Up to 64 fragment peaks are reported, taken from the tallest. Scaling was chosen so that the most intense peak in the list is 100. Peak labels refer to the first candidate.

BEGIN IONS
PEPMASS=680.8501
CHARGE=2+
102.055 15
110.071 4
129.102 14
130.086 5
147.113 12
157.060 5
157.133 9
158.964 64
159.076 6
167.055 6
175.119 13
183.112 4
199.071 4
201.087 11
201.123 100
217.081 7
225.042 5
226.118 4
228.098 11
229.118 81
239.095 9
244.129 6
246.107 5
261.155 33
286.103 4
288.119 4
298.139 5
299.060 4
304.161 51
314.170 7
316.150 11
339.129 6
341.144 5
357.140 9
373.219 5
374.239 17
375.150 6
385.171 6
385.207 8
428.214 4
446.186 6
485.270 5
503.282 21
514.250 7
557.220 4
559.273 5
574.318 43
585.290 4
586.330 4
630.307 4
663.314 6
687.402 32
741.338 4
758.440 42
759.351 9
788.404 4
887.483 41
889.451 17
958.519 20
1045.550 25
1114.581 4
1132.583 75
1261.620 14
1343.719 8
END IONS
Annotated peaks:
a2+: 201.123
b2+: 229.118
y11+: 1132.583
y5+: 574.318
y7+: 758.440
y8+: 887.483
y2+: 261.155
y6+: 687.402
y10+: 1045.550
y4+: 503.282
y9+: 958.519
y3+: 374.239
imm E: 102.055
y1-H2O+: 129.102
y12+: 1261.620
y1+: 147.113
b3+: 316.150
int(SSA-H2O): 228.098
int(AE): 201.087
int(AEAL): 385.207
int(EAL): 314.170
int(ES): 217.081
int(ESSA): 375.150
y2-NH3+: 244.129
b4-H2O+: 385.171
int(SA): 159.076
b3-H2O+: 298.139
y1-NH3+: 130.086
y4-H2O+: 485.270
int(SSA): 246.107
int(AEIN): 428.214
int(SAE): 288.119
int(ES-H2O): 199.071
y11-H2O+: 1114.581
Suggested sequence: VESSAEALAEINK
Confidence: very high
Modifications: none | Formula: C57H97N15O23 | Calculated monoisotopic mass: 1359.6882 Da | Error: -1.9 ppm | Explained intensity: 71% | Cleavages seen: 12 of 12 | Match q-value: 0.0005 | Order not shown by the fragments: none

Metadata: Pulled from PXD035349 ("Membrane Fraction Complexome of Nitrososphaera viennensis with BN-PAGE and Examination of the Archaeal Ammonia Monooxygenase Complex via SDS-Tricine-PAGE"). The analysed material came from Nitrososphaera viennensis EN76. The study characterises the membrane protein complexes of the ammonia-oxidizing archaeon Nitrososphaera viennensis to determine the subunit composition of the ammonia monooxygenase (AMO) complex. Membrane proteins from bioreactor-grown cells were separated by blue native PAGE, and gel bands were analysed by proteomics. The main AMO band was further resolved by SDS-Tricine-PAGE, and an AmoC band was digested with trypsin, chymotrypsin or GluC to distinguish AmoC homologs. Sample conditions: strain: EN76; material: membrane fraction; medium: freshwater medium with ammonium chloride and pyruvate; setting: continuous bioreactor culture; extract: n-dodecyl-beta-D-maltoside solubilised membrane proteins, gel bands. Peptides were produced with trypsin as the protease. The data come from Q Exactive HF. Multiply charged fragments may be listed at their singly charged m/z, since the data were charge-deconvoluted.